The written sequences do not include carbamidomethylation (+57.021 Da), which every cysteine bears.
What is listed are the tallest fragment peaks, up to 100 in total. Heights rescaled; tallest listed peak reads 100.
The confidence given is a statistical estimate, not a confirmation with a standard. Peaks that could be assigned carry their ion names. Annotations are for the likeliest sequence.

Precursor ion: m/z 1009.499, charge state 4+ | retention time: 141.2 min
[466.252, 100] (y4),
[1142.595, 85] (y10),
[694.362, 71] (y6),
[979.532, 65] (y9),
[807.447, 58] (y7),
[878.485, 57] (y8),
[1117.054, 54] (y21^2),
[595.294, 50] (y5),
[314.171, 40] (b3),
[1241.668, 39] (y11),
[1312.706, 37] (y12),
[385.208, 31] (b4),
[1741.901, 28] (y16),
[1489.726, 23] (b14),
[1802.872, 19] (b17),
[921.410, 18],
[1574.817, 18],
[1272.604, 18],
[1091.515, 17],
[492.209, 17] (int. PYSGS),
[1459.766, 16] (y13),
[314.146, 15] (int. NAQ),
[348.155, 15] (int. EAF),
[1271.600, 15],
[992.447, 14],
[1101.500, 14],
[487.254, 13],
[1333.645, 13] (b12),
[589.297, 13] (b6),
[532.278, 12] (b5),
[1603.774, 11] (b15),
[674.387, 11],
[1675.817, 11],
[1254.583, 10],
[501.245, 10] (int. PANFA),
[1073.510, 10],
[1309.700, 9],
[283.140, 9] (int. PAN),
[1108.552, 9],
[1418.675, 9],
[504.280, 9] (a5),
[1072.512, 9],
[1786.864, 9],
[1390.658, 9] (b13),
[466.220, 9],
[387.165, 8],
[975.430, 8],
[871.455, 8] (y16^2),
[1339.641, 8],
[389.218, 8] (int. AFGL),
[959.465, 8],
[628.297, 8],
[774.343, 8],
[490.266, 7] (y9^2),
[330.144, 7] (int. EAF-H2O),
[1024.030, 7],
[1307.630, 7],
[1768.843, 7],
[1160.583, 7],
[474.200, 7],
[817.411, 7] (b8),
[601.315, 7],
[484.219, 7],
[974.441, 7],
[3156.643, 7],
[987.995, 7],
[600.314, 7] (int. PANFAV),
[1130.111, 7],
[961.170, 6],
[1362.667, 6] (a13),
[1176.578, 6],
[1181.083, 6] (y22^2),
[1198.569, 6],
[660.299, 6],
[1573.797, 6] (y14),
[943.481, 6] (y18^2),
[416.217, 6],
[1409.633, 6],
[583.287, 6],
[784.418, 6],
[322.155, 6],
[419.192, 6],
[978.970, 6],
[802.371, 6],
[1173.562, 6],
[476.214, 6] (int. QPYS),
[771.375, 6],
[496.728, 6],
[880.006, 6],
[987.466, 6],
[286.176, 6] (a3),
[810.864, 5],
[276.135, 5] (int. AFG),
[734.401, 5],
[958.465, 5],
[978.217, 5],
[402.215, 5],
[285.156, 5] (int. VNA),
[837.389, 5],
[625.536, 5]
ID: ALEAFGLDSDKWGVNAQPYSGSPANFAVYTAIVEPHGR (confidence 0.99)
Elemental formula: C183H268N48O56 | Matched intensity: 67% | Bonds covered: 24 of 37 | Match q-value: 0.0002 | Organism: Sparus aurata | Precursor neutral mass: 4033.967 Da | Stretches of unproven order: A1-E3, L7-D8, S9-W12, P18-S20, G21-S22, P23-A24, P35-R38

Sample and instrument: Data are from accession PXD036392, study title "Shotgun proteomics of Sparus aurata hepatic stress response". The sample was sourced from Sparus aurata. Sample conditions: material: liver; trial: hypoxia; time: 48 h. For digestion, trypsin was used. Recorded on Q Exactive.